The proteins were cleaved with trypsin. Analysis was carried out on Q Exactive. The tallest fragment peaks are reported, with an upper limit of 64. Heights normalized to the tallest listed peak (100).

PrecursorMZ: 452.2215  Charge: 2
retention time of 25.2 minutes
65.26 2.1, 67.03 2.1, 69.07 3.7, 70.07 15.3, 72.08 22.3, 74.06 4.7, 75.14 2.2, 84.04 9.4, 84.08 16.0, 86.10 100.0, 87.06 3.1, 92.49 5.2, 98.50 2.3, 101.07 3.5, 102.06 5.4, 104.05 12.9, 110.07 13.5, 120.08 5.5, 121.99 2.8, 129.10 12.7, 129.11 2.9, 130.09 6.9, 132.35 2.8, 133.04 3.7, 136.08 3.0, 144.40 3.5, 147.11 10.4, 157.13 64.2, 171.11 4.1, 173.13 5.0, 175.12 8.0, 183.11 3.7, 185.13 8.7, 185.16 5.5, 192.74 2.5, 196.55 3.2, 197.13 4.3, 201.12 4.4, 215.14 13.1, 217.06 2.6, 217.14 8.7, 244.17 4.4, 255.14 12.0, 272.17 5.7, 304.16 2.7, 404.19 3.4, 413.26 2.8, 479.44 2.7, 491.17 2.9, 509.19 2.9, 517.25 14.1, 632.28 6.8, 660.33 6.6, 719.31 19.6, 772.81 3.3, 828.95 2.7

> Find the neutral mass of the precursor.
Neutral mass: 902.428 Da; formula: (m/z − 1.00728) × 2.

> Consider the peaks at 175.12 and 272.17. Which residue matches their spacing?
The interval measures 97.05 and matches proline (P), residue mass 97.05.

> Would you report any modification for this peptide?
Nope.

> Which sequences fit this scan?
AISDMNPR
How sure: confident, 98%
Alternative assignments: nothing close

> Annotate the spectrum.
70.07: Imm-P | 86.10: Imm-L/I | 87.06: Imm-N | 104.05: Imm-M | 129.11: Imm-R | 157.13: a2 | 173.13: internal IS-CO | 175.12: y1 | 183.11: internal IS-H2O | 185.13: b2 | 201.12: internal IS | 244.17: a3 | 255.14: y2-NH3 | 272.17: y2 | 517.25: y4 | 719.31: y6